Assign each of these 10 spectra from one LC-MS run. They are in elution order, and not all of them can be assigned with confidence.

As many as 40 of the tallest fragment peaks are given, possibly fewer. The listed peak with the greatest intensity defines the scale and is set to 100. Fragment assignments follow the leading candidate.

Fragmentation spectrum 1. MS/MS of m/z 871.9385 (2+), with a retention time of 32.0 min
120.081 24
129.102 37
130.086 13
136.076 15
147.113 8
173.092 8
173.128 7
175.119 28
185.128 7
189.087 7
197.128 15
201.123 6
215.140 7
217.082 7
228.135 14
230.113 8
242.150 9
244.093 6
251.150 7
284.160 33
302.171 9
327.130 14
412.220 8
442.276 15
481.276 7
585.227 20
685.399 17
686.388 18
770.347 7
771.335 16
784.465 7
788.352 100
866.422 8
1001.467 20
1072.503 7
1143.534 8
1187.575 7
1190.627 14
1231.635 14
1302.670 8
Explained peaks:
- 147.113: y1 +K
- 788.352: y9
- 1001.467: y12 +GGV
- 1072.503: y13 +A
- 1143.534: y14 +A
- 189.087: b2 +TS
- 302.171: b3 +I
- 129.102: y1-H2O
- 130.086: y1-NH3
- 770.347: y9-H2O
- 771.335: y9-NH3
- 284.160: b3-H2O
Potential peptides:
1. TSIVQAAAGGVPGGGSNN(deam)GK (prob. 0.70)
2. TSIVQAAAGGVPGGGSN(deam)NGK (prob. 0.15)
Positional isomers that this scan does not fully resolve.

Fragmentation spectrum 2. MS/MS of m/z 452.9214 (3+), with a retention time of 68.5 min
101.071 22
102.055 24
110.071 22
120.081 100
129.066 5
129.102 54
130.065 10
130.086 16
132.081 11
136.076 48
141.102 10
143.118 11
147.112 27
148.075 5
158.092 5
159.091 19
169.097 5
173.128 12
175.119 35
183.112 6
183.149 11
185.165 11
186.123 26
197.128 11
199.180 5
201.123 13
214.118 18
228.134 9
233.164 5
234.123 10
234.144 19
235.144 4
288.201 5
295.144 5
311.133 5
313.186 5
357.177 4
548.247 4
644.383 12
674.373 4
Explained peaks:
- 147.112: y1 +K
- 234.144: y2 +S
- 214.118: b2 +(cam)-GV
- 313.186: b3 +V
- 129.102: y1-H2O
- 130.086: y1-NH3
- 201.123: y4-NH3^2+
- 186.123: a2
- 357.177: internal VQE
- 101.071: immonium Q
- 102.055: immonium E
Potential peptides:
1. (cam)-GVVQELQQAISK (prob. 0.35)

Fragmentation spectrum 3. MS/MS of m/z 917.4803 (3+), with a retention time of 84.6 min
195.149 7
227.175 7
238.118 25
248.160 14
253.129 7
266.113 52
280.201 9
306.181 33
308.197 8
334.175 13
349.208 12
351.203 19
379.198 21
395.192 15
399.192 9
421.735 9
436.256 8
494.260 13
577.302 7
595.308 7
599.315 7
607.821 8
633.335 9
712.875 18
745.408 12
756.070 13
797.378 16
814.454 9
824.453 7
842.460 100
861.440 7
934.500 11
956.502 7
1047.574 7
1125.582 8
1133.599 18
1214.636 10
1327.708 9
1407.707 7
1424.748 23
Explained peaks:
- 1214.636: y11
- 607.821: y11^2+
- 1327.708: y12 +L
- 1424.748: y13 +P
- 712.875: y13^2+
- 1407.707: y13-NH3
- 861.440: b7-H2O
Potential peptides:
1. M(ox)KDVLYLMNSIPLPQKSSAQSPER as its M+2 isotope (prob. 0.35)
2. MKDVLYLM(ox)NSIPLPQKSSAQSPER as its M+2 isotope (prob. 0.20)
Positional isomers that this scan does not fully resolve.

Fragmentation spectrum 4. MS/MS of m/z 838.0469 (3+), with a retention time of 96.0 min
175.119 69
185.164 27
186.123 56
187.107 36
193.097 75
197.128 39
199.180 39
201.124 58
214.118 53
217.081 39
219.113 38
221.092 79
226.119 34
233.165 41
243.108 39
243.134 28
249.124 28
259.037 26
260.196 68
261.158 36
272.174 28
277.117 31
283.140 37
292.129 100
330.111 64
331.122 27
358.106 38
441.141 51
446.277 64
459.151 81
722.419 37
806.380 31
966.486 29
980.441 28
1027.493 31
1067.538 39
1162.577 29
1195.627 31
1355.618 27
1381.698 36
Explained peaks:
- 260.196: y2 +LK
- 446.277: y3 +W
- 722.419: y5 +YL
- 966.486: y7 +ED
- 1067.538: y8 +T
- 1195.627: y9 +K
- 1381.698: y11 +AD
- 1027.493: y17^2+
- 259.037: b2 +C(pyrocam)D
- 358.106: b3 +V
- 459.151: b4 +T
- 441.141: b4-H2O
- 330.111: a3
- 331.122: internal TDN
Potential peptides:
1. C(pyrocam)DVTDNQSEVADKTEDYLWLK (prob. 0.75)

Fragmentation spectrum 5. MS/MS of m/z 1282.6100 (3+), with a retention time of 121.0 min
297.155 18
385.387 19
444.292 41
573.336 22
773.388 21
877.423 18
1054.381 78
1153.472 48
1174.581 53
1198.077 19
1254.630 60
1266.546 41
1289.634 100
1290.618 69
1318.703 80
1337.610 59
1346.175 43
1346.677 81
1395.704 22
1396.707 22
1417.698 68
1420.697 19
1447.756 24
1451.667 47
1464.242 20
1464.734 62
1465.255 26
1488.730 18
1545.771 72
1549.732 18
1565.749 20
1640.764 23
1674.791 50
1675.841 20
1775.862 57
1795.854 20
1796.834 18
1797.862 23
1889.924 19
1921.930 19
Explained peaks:
- 444.292: y4
- 573.336: y5 +E
- 1174.581: y10
- 1289.634: y11 +D
- 1417.698: y12 +K
- 1488.730: y13 +A
- 1545.771: y14 +G
- 773.388: y14^2+
- 1674.791: y15 +E
- 1775.862: y16 +T
- 1346.175: y24^2+
- 1395.704: y25^2+ +V
- 1464.242: y26^2+ +H
- 1054.381: b9
- 1153.472: b10 +V
- 1266.546: b11 +L
- 1337.610: b12 +A
- 1795.854: b16
- 1346.677: y24^2+ M+1
- 1464.734: y26^2+ M+1
Potential peptides:
1. VEEEDDAEHVLALTMLC(cam)LTEGAKDEC(cam)NVVEVVAR as its M+2 isotope (prob. 0.90)
Monoisotopic mass: 3842.8013 Da
Bonds covered: 15 of 33
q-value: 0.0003

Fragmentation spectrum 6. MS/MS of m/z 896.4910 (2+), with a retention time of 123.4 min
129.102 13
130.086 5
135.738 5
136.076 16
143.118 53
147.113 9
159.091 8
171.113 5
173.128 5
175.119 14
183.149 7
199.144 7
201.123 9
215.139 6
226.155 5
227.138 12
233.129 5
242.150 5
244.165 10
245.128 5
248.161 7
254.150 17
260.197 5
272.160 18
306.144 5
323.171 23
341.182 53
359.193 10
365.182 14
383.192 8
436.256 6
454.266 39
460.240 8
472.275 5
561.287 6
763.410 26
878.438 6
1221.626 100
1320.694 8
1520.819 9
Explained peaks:
- 175.119: y1 +R
- 763.410: y6
- 878.438: y7 +D
- 1221.626: y10 +PFV
- 1320.694: y11 +V
- 1520.819: y13 +SL
- 171.113: b1 +(cam)-L
- 272.160: b2 +T
- 359.193: b3 +S
- 472.275: b4 +L
- 254.150: b2-H2O
- 341.182: b3-H2O
- 454.266: b4-H2O
- 143.118: a1
- 244.165: a2
- 173.128: internal SL-CO
- 201.123: internal SL
- 242.150: internal QL
- 245.128: internal PF
Potential peptides:
1. (cam)-LTSLVPFVDAFQLER (prob. 0.90)
Monoisotopic mass: 1790.9567 Da
Bonds covered: 8 of 14
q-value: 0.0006

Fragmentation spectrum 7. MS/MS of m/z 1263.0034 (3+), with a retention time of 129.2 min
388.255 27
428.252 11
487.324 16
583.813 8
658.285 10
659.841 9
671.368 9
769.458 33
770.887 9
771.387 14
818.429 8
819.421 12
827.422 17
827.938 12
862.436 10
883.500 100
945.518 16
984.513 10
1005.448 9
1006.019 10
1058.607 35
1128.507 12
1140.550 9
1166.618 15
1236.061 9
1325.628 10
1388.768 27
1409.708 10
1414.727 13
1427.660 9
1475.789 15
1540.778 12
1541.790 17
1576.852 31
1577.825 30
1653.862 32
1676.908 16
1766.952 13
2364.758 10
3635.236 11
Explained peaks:
- 388.255: y3 +LQK
- 487.324: y4 +V
- 945.518: y8
- 1058.607: y9 +L
- 1388.768: y13
- 1475.789: y14 +S
- 1576.852: y15 +T
- 769.458: b7
- 883.500: b8 +N
- 1166.618: b11 +PGE
- 583.813: b11^2+
- 1540.778: b14 +TC(cam)L
- 770.887: b14^2+
- 1653.862: b15 +I
- 1766.952: b16 +I
- 1006.019: b18^2+ +ED
- 818.429: b15-H2O^2+
- 658.285: internal PGETC(cam)L
- 771.387: b14^2+ M+1
- 1541.790: b14 M+1
Potential peptides:
1. RLVEGTINPGETC(cam)LIIEDVVTSGSSVLETVEVLQK as its M+2 isotope (prob. 0.90)
Monoisotopic mass: 3783.9816 Da
Bonds covered: 14 of 34
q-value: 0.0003

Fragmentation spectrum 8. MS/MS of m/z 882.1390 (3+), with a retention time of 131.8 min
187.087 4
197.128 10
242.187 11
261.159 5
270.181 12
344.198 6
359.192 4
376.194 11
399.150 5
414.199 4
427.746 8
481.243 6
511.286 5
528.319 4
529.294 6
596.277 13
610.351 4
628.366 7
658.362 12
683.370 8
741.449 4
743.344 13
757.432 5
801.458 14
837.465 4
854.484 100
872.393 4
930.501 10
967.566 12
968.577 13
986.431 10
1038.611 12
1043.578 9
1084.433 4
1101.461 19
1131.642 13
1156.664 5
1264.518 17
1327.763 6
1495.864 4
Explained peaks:
- 801.458: y8
- 930.501: y9 +E
- 1043.578: y10 +L
- 1156.664: y11 +I
- 270.181: b2 +(cam)-IV
- 683.370: b6
- 242.187: a2
Potential peptides:
1. (cam)-IVVQGEPGDEFFIILEGSAAVLQR (prob. 0.40)

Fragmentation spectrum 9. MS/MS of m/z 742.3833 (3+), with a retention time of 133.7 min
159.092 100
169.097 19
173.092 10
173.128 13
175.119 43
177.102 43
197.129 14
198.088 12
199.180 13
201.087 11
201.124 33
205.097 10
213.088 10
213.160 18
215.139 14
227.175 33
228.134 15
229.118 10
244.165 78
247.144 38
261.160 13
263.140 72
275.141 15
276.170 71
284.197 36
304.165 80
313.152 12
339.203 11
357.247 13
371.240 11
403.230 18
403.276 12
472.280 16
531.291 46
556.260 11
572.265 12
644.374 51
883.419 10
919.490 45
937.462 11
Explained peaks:
- 244.165: y2 +PK
- 357.247: y3 +L
- 472.280: y4 +D
- 919.490: y8
- 205.097: b1 +(cam)-F
- 304.165: b2 +V
- 403.230: b3 +V
- 531.291: b4 +Q
- 644.374: b5 +L
- 177.102: a1
- 276.170: a2
- 173.092: internal AE-CO
- 201.087: internal AE
- 201.124: internal DL-CO
- 228.134: internal VQ
- 229.118: internal DL
- 261.160: internal LF
- 263.140: internal YV
- 159.092: immonium W
Potential peptides:
1. (cam)-FVVQLFAEEWGQYVDLPK (prob. 0.90)
Monoisotopic mass: 2224.1205 Da
Bonds covered: 9 of 17
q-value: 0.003

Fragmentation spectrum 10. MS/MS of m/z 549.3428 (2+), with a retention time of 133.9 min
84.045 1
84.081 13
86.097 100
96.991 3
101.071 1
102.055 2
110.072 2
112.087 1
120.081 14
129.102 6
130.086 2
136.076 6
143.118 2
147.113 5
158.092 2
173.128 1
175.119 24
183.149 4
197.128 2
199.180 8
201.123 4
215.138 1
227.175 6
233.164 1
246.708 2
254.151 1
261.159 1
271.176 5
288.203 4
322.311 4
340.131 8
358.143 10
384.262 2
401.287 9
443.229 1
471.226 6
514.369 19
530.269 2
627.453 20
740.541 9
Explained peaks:
- 175.119: y1 +R
- 288.203: y2 +L
- 401.287: y3 +L
- 514.369: y4 +I
- 627.453: y5 +L
- 740.541: y6 +L
- 358.143: b3 +C(pyrocam)TL
- 471.226: b4 +L
- 158.092: y1-NH3
- 271.176: y2-NH3
- 384.262: y3-NH3
- 340.131: b3-H2O
- 443.229: a4
- 197.128: internal TL-H2O
- 199.180: internal LL-CO
- 215.138: internal TL
- 227.175: internal LL
- 86.097: immonium L/I
- 112.087: immonium R-NH3
Potential peptides:
1. C(pyrocam)TLLLILLR (prob. 0.70)

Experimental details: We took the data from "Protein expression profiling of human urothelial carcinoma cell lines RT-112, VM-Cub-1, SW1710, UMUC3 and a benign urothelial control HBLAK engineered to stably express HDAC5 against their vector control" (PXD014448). This one is from Homo sapiens. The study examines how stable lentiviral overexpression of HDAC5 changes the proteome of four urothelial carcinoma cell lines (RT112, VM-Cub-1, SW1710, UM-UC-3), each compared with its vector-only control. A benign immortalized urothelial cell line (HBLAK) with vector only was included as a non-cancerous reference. Cells lysed in urea/thiourea/CHAPS buffer, proteins stacked in acrylamide gel, in-gel trypsin digestion; label-free LC-MS on Ultimate 3000 RSLC with 2 h gradient and Q Exactive Plus, data-dependent top10; MaxQuant LFQ. Sample details: strain: UM-UC-3; material: cultured cells; genotype: HDAC5 overexpression (lentiviral); health: urothelial carcinoma; medium: DMEM GlutaMAX with 10% fetal calf serum. enzyme=trypsin. Ions fragmented via HCD.